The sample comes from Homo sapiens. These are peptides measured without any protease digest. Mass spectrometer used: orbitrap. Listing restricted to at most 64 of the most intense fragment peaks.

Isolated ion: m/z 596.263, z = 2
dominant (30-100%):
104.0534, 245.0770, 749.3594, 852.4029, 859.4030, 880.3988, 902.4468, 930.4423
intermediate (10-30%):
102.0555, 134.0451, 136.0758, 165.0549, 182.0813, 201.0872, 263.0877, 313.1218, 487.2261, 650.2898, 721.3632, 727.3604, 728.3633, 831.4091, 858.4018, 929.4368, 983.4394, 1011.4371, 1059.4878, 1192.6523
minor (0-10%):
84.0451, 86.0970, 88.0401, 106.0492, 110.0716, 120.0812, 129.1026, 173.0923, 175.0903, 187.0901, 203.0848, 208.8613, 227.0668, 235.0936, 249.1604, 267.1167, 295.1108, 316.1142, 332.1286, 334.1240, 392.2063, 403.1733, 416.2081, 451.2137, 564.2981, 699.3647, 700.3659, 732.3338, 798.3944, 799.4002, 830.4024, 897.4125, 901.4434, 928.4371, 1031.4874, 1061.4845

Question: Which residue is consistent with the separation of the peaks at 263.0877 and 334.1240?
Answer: The step is 71.0363; alanine (A) has residue mass 71.0371 and matches it.

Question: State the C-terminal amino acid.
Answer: D, aspartate.

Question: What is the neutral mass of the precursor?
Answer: In daltons, 1190.511, from (m/z − 1.00728) × 2.

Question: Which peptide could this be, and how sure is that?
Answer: MYRLYMAED, 99%

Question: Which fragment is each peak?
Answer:
84.05,imm. E-18
86.10,imm. L/I
88.04,imm. D
102.06,imm. E
104.05,imm. M
134.05,y1
136.08,imm. Y
245.08,y2-18
263.09,y2
267.12,a2
295.11,b2
316.11,y3-18
332.13,internal MAE
334.12,y3
451.21,b3
564.30,b4
699.36,a5
727.36,b5
830.40,a6
858.40,b6
880.40,y7-17
897.41,y7
901.44,a7
929.44,b7
Probable second peptide in the scan: TRNDYVMMY (2+), giving y1 182.08, y2 313.12, b4 487.23, b5 650.29, b6 749.36, b8 1011.44